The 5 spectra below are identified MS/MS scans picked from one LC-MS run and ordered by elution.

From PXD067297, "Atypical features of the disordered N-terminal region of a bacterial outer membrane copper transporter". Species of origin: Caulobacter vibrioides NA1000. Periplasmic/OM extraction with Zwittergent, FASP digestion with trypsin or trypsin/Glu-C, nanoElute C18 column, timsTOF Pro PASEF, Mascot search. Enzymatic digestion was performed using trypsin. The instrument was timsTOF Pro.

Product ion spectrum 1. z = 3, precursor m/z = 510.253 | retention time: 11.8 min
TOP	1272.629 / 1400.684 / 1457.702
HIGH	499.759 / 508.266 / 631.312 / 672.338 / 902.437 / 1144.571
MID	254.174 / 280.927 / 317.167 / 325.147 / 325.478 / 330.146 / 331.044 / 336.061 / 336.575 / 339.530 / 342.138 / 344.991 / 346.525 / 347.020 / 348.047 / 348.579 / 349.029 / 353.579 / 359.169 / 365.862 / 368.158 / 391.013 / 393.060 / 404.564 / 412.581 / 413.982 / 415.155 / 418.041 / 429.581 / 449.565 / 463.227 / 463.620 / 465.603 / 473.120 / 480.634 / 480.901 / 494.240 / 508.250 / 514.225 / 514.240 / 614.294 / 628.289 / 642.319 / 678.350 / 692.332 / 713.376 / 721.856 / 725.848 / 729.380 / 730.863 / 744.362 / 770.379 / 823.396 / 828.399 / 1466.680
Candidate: AGGAQEIRDPASSNR
Confidence: 99%
Matched peaks: y11 at 1272.63, y14 at 1457.70, y13 at 1400.68, y10 at 1144.57, y9^2 at 508.27, y6 at 631.31, y8 at 902.44, y12^2 at 672.34, y9-NH3^2 at 499.76, y4 at 463.23, y6-NH3 at 614.29, b5-NH3 at 368.16, y3-NH3 at 359.17, b6 at 514.23, y13-NH3^2 at 692.33

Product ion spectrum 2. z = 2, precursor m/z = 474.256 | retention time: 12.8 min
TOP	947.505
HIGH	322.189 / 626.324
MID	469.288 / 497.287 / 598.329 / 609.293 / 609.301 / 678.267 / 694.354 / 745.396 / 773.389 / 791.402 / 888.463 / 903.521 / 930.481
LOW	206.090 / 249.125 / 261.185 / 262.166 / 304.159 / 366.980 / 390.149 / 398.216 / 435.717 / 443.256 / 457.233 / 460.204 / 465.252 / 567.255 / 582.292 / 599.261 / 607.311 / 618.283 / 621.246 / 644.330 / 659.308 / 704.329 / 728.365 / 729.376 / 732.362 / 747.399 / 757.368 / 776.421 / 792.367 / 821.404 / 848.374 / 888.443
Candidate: RPSGVEFR
Confidence: 99%
Matched peaks: precursor at 947.51, b6 at 626.32, y2 at 322.19, y7 at 791.40, a6 at 598.33, y6 at 694.35, b7 at 773.39, a7 at 745.40, b5 at 497.29, b6-NH3 at 609.30, a5 at 469.29, y5^2 at 304.16, b4 at 398.22, y5 at 607.31, precursor-H2O^2 at 465.25

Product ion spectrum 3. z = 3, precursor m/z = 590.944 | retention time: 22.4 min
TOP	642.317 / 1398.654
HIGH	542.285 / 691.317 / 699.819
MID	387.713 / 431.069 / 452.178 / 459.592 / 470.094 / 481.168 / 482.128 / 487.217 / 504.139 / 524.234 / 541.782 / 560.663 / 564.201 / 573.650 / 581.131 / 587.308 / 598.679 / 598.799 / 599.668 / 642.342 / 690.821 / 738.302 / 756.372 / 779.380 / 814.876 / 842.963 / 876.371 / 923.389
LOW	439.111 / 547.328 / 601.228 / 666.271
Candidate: SGDLDSNFYVNNRGGR
Confidence: 90%
Matched peaks: y12 at 1398.65, y11^2 at 642.32, y12-NH3^2 at 691.32, y5-NH3 at 542.29, y13^2 at 756.37, y10^2 at 598.80, y9^2 at 541.78, y12-H2O^2 at 690.82

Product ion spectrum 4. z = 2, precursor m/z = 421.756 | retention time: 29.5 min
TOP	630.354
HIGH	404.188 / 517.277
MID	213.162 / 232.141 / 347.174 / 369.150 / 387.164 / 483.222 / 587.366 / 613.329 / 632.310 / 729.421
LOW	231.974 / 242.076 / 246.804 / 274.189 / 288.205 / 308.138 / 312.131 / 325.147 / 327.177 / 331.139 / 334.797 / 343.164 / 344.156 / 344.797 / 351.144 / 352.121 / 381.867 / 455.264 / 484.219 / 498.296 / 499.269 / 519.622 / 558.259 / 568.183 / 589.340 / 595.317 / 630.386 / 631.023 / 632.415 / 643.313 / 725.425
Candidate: LVLLGDGR
Confidence: 99%
Matched peaks: y6 at 630.35, y5 at 517.28, y4 at 404.19, y2 at 232.14, y4-NH3 at 387.16, y6-NH3 at 613.33, y7 at 729.42, b2 at 213.16, y3 at 347.17, y5-H2O at 499.27, internal LGDG at 343.16

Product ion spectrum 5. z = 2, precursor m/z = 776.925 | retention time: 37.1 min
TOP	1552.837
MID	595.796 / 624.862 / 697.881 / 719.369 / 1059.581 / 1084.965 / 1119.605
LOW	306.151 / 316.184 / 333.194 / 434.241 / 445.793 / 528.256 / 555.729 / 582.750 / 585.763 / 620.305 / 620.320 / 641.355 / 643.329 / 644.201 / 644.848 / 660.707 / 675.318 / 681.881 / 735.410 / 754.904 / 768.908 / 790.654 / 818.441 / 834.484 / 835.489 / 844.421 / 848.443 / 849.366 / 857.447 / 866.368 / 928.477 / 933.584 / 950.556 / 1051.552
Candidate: SAFKGEVVQLFATR
Confidence: 90%
Matched peaks: precursor at 1552.84, y10 at 1119.61, b7 at 719.37, b10 at 1059.58, y12^2 at 697.88, b8 at 818.44, b6 at 620.31, b9-H2O at 928.48, y7 iso1 at 835.49, y7 at 834.48, y6 at 735.41, b4 at 434.24